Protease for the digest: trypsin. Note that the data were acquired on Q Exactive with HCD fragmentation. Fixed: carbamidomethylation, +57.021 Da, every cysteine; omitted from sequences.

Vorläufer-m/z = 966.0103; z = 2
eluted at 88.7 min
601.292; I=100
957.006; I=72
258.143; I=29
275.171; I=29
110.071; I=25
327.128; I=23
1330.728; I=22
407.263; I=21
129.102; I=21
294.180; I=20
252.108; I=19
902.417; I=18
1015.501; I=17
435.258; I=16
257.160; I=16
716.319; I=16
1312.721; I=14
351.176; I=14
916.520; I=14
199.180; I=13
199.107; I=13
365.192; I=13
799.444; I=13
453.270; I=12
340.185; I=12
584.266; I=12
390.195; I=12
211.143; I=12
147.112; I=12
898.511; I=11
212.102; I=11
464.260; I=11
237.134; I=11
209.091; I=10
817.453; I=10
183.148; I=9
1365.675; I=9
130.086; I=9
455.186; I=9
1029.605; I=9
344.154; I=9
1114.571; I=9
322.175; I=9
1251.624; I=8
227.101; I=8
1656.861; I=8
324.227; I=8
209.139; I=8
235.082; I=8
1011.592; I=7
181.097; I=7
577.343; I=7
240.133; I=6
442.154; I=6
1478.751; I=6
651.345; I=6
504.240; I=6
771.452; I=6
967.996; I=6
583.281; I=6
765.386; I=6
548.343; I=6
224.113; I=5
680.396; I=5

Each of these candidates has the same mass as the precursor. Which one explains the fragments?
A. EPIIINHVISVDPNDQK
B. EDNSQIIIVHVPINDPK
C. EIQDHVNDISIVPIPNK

Candidate A. Matched b and y ions by option: 21 for A, 1 for B and 1 for C.

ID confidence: 99%
What each peak is: 110.071: immonium H, 129.102: y1-H2O, 130.086: y1-NH3, 147.112: y1, 183.148: PI-CO internal, 199.107: a2, 209.091: b2-H2O, 209.139: HV-CO internal, 211.143: PI internal, 212.102: PN internal, 224.113: NH-CO internal, 227.101: b2, 237.134: HV internal, 252.108: NH internal, 257.160: y2-H2O, 258.143: y2-NH3, 275.171: y2, 322.175: b3-H2O, 324.227: PII internal, 327.128: DPN internal, 340.185: b3, 351.176: NHV internal, 365.192: INH internal, 390.195: y3, 435.258: b4-H2O, 442.154: DPND internal, 453.270: b4, 455.186: PNDQ internal, 464.260: INHV internal, 504.240: y4, 548.343: b5-H2O, 583.281: y5-H2O, 584.266: y5-NH3, 601.292: y5, 680.396: b6, 716.319: y6, 799.444: b7-H2O, 817.453: b7, 898.511: b8-H2O, 902.417: y8, 916.520: b8, 957.006: parent-H2O++, 1011.592: b9-H2O, 1015.501: y9, 1029.605: b9, 1114.571: y10, 1251.624: y11, 1312.721: b12-H2O, 1330.728: b12, 1365.675: y12, 1478.751: y13, 1656.861: b15